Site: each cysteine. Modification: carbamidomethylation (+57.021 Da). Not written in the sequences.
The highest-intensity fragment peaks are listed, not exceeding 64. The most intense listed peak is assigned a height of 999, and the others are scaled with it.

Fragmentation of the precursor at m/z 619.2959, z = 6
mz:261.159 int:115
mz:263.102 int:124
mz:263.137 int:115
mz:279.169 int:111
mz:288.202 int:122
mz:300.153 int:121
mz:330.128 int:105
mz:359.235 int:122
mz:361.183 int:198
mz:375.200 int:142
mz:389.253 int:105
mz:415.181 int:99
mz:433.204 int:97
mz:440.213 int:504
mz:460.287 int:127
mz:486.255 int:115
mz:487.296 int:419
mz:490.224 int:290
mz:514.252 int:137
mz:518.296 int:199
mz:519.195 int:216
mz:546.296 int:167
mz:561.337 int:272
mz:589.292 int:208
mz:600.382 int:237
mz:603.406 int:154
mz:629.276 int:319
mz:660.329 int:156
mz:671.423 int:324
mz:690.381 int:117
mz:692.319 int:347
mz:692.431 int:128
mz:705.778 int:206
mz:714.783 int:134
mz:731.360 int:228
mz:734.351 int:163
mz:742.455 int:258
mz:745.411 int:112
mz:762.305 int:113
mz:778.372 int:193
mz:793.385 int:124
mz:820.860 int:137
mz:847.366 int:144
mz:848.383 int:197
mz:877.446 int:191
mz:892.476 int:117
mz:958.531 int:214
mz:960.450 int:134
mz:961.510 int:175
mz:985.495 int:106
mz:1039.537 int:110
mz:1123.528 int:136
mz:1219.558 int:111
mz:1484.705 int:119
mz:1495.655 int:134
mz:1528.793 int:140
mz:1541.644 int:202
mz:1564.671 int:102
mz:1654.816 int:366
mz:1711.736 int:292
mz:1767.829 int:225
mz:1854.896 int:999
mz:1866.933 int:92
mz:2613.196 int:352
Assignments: y2 +IR 288.202, y3 +A 359.235, y4 +Q 487.296, y5 +L 600.382, y6 +A 671.423, y7 +A 742.455, y9 +SE 958.531, y17 1767.829, y18 +V 1866.933, y25 2613.196, b3 +LAD 300.153, b4 +D 415.181, b5 +V 514.252, b6 +D 629.276, a5 486.255, internal DDV 330.128
Match: LADDVDLEQVANETHGHVGADLAALCSEAALQAIR with a calcium ion in place of two protons (+37.947 Da) (unlocalised) (40%)
Observed mass: 3709.732 Da

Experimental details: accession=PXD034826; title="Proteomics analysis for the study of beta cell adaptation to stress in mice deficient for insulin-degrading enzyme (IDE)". Organism of origin: Mus musculus. The sample: strain: NOD; material: pancreatic islets. Protein cleavage by trypsin. Spectrometer: timsTOF. Peaks come from MaxQuant's processed lists, in which most multiply charged fragments are given as 1+.